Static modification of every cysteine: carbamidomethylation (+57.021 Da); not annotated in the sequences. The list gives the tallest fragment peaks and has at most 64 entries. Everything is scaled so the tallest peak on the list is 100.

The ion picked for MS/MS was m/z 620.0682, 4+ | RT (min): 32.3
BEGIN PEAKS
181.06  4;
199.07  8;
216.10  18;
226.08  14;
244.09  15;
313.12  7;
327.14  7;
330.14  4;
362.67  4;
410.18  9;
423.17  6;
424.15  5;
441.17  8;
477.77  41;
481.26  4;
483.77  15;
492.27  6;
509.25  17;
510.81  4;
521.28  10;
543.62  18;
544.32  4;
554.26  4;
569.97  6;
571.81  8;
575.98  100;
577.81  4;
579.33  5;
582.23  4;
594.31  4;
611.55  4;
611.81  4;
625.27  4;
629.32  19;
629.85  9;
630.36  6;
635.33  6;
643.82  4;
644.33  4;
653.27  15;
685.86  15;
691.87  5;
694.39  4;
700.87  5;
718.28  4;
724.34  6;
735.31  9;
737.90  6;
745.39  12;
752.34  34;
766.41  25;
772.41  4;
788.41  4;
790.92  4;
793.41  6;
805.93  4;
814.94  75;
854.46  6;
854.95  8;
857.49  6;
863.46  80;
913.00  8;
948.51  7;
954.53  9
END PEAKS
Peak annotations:
510.81  y9^2+
579.33  y10^2+ +H
694.39  y12^2+ +ET
737.90  y13^2+ +S
492.27  y13^3+
766.41  y14^2+ +G
814.94  y15^2+ +P
543.62  y15^3+
863.46  y16^2+ +P
575.98  y16^3+
913.00  y17^2+ +V
948.51  y18^2+ +A
745.39  y22^3+
788.41  y23^3+ +E
244.09  b2 +NE
582.23  b6
653.27  b7 +A
327.14  b7^2+
752.34  b8 +V
685.86  y12-NH3^2+
805.93  y15-H2O^2+
854.46  y16-H2O^2+
854.95  y16-NH3^2+
226.08  b2-H2O
313.12  b3-H2O
735.31  b8-NH3
216.10  a2
625.27  a7
724.34  a8
Interpretation: NESGGHAVPPGSETHFRVAVVSSR
Reliability: 99%
PTMs: none; Chemical formula: C105H165N35O35; Cleavages seen: 11 of 23; Source protein: BolA-like protein 1 (BOLA1, Q9Y3E2); Location: 53-76; Organism: Homo sapiens; Observed mass: 2476.244 Da

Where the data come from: This one is from Homo sapiens. Proteins were digested with trypsin. Precursor fragmentation: HCD.